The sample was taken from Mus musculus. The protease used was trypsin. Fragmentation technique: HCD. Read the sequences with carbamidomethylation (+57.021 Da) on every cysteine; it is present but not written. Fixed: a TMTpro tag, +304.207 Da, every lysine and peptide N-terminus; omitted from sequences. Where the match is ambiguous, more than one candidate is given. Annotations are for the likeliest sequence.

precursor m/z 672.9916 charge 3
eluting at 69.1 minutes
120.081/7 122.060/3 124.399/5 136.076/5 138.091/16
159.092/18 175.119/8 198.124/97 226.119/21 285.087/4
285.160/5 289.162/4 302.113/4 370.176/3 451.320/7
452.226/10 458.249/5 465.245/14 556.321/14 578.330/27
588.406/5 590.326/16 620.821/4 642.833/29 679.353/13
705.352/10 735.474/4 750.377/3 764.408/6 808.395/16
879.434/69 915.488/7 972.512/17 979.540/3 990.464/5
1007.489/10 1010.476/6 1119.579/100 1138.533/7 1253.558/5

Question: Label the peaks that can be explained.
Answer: {"y1+ +R": 175.119, "y2+ +N": 289.162, "y3+ +Y": 452.226, "y5+ +NI": 679.353, "y6+ +E": 808.395, "y8+ +QA": 1007.489, "y10+ +DM": 1253.558, "b1+ +C": 465.245, "b2+ +L": 578.330, "b3+ +W": 764.408, "b4+ +D": 879.434, "b5+ +M": 1010.476, "b6+ +Q": 1138.533, "y8-NH3+": 990.464, "imm. Y": 136.076, "imm. W": 159.092}

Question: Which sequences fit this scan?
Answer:
1. CLWDMQAENIYNR [almost certain]

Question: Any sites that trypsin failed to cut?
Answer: Count: 0.

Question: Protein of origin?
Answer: Cytoplasmic dynein 1 heavy chain 1 (Dync1h1, Q9JHU4), residues 1057 to 1069.

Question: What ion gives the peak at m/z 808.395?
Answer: It is y6+ at m/z 808.395: the last 6 residues (ENIYNR), charge 1+.

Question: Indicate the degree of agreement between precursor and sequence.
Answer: The theoretical value, m/z 672.9912, yields a relative error of +0.6 ppm.